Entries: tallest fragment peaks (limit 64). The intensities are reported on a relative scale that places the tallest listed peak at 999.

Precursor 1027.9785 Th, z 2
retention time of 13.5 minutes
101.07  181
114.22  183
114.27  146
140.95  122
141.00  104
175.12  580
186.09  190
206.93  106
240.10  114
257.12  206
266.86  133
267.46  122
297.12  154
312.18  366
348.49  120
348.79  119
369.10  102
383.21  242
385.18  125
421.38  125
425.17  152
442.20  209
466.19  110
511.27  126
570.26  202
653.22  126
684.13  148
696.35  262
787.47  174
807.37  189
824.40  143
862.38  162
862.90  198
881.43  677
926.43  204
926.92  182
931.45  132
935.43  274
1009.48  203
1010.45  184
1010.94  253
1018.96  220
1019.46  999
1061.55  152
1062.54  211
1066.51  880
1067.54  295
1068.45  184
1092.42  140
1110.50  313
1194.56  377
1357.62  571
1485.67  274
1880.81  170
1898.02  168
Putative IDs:
#1 GQQQQQYQGQGQGQQAHR 99%
Modifications: none; Molecular formula: C82H127N33O30; Calculated monoisotopic mass: 2053.9427 Da; From protein: non-specific serine/threonine protein kinase (AXG93_4170s1090, A0A176VL24); Species: Marchantia polymorpha; Neutral mass: 2053.942 Da
Assignments:
imm(Q)	101.07
y1+	175.12
b2+	186.09
QQ internal	257.12
b3-NH3+	297.12
y2+	312.18
y3+	383.21
QQQ internal	385.18
b4-NH3+	425.17
b4+	442.20
y4+	511.27
b5+	570.26
y6+	696.35
y14++	807.37
y7+	824.40
y15-NH3++	862.90
y8+	881.43
y16-NH3++	926.92
y16++	935.43
y9+	1009.48
p-H2O++	1018.96
p-NH3++	1019.46
y10+	1066.51
y11+	1194.56
y12+	1357.62
y13+	1485.67
b17+	1880.81

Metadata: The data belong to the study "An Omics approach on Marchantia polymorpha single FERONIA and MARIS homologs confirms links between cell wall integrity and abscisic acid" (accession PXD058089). Organism: Marchantia polymorpha. Enzyme used for proteolysis: trypsin. Acquisition details: instrument Q Exactive Plus, fragmentation HCD.